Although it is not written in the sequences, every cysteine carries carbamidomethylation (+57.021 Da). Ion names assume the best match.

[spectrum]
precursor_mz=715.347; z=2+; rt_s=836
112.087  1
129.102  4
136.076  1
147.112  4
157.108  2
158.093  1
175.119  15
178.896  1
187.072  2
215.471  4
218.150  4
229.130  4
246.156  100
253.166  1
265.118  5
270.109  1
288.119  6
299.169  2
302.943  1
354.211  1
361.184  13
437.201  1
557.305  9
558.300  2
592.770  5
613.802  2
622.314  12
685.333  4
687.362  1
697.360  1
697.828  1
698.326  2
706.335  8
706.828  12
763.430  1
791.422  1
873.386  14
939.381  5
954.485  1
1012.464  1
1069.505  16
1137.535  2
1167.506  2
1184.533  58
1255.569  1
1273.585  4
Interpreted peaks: {"y1 +R": 175.12, "y2 +A": 246.16, "y3 +D": 361.18, "y7": 873.39, "y7^2": 437.20, "y10^2 +TIR": 622.31, "b2 +GE": 187.07, "b3 +T": 288.12, "b5 +IR": 557.31, "b7 +PH": 791.42, "b8 +Y": 954.49, "b9 +D": 1069.51, "b10 +D": 1184.53, "b10^2": 592.77, "b11 +A": 1255.57, "y1-H2O": 157.11, "y1-NH3": 158.09, "y2-NH3": 229.13, "y8-NH3": 1012.46, "y10-NH3^2": 613.80, "b3-H2O": 270.11, "b10-NH3": 1167.51, "parent-H2O^2": 706.34, "parent-NH3^2": 706.83, "imm. R-NH3": 112.09, "imm. Y": 136.08}
Peptide: GETIRPHYDDAR (99%)
PTMs: none | Cleavages seen: 8 of 11 | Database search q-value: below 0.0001 | Organism: Frankia alni

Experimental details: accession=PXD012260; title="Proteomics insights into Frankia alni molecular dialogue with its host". Biological source: Frankia alni ACN14a. Sample conditions: strain: ACN14a. Digestion was done with trypsin. Instrument used: Q Exactive.